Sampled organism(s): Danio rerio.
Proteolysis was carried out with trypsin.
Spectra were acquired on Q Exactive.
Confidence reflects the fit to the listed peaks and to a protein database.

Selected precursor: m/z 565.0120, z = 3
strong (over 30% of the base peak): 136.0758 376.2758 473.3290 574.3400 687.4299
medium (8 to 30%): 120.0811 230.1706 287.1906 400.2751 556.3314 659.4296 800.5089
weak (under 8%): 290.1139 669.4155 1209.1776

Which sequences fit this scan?
1. [+229.1629]-GLSSLLYGSIPK[+229.1629] - 99%

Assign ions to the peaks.
immonium Y at 136.0758, whole tag at 230.1706, b1+ at 287.1906, y1+ at 376.2758, b2+ at 400.2751, y2+ at 473.3290, b4-H2O+ at 556.3314, b4+ at 574.3400, a5+ at 659.4296, b5-H2O+ at 669.4155, b5+ at 687.4299, b6+ at 800.5089

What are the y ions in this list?
y1 and y2.

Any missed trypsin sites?
It has none.

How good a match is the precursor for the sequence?
With a calculated m/z of 565.0149, the error comes to -5.1 ppm.